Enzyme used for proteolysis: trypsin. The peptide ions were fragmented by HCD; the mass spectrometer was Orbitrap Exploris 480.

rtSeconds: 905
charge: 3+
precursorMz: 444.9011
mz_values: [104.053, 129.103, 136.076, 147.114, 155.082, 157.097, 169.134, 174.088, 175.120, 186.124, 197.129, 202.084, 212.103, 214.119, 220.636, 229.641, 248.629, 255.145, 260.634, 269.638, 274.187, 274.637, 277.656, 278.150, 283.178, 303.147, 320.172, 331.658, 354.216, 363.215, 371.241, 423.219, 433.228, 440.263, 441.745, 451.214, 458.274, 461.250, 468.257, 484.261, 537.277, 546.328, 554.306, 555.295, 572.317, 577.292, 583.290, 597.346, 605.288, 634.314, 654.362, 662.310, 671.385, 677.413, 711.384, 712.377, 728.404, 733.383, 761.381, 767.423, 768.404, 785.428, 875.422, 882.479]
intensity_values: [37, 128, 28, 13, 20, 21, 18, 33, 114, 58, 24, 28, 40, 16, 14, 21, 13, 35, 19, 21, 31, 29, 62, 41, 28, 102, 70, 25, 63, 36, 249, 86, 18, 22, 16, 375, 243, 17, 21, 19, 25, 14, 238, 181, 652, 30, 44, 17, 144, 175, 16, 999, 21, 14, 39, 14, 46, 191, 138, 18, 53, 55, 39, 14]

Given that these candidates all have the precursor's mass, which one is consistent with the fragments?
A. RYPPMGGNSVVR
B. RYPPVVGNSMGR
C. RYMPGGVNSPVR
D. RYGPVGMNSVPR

C, sequence RYMPGGVNSPVR.

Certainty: 99%
Fragment ions:
* 175.120 = y1+
* 274.187 = y2+
* 371.241 = y3+
* 186.124 = y3++
* 458.274 = y4+
* 229.641 = y4++
* 572.317 = y5+
* 671.385 = y6+
* 728.404 = y7+
* 785.428 = y8+
* 882.479 = y9+
* 441.745 = y9++
* 320.172 = b2+
* 451.214 = b3+
* 274.637 = b4++
* 605.288 = b5+
* 303.147 = b5++
* 662.310 = b6+
* 331.658 = b6++
* 761.381 = b7+
* 875.422 = b8+
* 354.216 = y3-NH3+
* 440.263 = y4-H2O+
* 220.636 = y4-H2O++
* 554.306 = y5-H2O+
* 555.295 = y5-NH3+
* 277.656 = y5-H2O++
* 278.150 = y5-NH3++
* 654.362 = y6-NH3+
* 711.384 = y7-NH3+
* 767.423 = y8-H2O+
* 768.404 = y8-NH3+
* 433.228 = y9-NH3++
* 423.219 = a3+
* 577.292 = a5+
* 634.314 = a6+
* 733.383 = a7+
* 129.103 = GV-CO internal
* 155.082 = PG internal
* 157.097 = GV internal
* 169.134 = PV-CO internal
* 174.088 = NS-CO internal
* 197.129 = PV internal
* 202.084 = NS internal
* 212.103 = PGG internal
* 214.119 = VN internal
* 104.053 = immonium M
* 136.076 = immonium Y